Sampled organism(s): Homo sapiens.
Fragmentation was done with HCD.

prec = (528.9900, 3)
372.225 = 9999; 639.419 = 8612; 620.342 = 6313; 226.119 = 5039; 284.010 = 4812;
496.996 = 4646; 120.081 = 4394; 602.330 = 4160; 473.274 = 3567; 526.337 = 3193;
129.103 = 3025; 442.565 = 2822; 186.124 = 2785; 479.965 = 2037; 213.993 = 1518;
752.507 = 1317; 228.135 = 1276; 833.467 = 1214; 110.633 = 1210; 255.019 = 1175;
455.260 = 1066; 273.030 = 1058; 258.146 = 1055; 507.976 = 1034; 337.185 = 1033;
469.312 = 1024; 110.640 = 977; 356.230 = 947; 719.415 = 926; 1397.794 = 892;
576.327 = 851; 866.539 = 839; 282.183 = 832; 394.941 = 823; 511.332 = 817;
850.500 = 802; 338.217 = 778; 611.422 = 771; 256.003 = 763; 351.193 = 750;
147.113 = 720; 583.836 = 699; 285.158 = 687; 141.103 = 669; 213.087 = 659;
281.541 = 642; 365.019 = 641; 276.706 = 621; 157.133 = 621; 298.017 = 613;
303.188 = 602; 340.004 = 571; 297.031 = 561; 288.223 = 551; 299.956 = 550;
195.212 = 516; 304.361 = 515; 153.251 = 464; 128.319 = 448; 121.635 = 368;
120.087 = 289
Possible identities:
- KNIIGLLNVFTPQK (confidence 0.99)
Calculated mass: 1583.9399 Da | Mass error: +5.2 ppm | Cleavages seen: 10 of 13 | Protein match: Mitogen-activated protein kinase 8 (MAPK8, P45983) | Residues: 83-96 | Organism: Homo sapiens | Neutral mass: 1583.948 Da
Explained peaks: 120.081: imm. F, 129.103: y1-H2O, 147.113: y1, 226.119: b2-NH3, 228.135: y4-H2O 2+, 258.146: y2-NH3, 338.217: b3-H2O, 356.230: b3, 372.225: y3, 455.260: y4-H2O, 469.312: b4, 473.274: y4, 526.337: b5, 602.330: y5-H2O, 611.422: a6, 620.342: y5, 639.419: b6, 719.415: y6, 752.507: b7, 833.467: y7, 866.539: b8